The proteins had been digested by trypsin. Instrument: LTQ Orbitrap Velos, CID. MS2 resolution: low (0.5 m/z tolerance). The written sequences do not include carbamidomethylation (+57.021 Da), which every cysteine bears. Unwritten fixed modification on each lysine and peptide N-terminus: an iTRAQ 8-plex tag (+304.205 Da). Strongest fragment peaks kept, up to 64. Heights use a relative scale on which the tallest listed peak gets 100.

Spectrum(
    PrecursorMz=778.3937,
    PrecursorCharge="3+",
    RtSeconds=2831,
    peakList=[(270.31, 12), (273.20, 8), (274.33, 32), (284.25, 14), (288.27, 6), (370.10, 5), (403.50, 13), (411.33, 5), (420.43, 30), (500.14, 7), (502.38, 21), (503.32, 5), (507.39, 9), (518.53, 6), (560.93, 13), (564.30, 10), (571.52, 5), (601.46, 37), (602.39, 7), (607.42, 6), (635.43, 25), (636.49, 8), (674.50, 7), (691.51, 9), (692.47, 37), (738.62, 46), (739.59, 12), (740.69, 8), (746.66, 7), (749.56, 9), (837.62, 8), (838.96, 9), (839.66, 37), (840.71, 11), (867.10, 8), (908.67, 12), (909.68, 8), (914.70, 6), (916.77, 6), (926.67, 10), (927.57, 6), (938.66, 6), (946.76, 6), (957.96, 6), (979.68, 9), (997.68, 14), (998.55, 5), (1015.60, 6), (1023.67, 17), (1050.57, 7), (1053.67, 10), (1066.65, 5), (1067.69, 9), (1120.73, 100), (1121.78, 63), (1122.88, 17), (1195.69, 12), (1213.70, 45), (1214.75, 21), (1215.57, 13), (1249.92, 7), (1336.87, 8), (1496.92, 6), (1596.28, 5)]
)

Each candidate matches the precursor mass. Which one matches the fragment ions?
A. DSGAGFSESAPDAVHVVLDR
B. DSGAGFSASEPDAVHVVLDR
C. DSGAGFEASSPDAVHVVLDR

B.

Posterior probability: 99%
Peak labels: 273.20 is y2-NH3+, 403.50 is y3+, 420.43 is b1+, 502.38 is y4+, 503.32 is y4+ isotope, 507.39 is b2+, 560.93 is y10++, 564.30 is b3+, 601.46 is y5+, 602.39 is y5+ isotope, 635.43 is b4+, 636.49 is b4+ isotope, 674.50 is b5-H2O+, 692.47 is b5+, 738.62 is y6+, 739.59 is y6+ isotope, 837.62 is y7+, 839.66 is b6+, 840.71 is b6+ isotope, 867.10 is b15++, 908.67 is y8+, 909.68 is y8+ isotope, 916.77 is b16++, 926.67 is b7+, 927.57 is b7+ isotope, 979.68 is b8-H2O+, 997.68 is b8+, 998.55 is b8+ isotope, 1023.67 is y9+, 1066.65 is b9-H2O+, 1120.73 is y10+, 1121.78 is y10+ isotope, 1195.69 is b10-H2O+, 1213.70 is b10+, 1214.75 is b10+ isotope, 1249.92 is y11+, 1336.87 is y12+, 1496.92 is b13+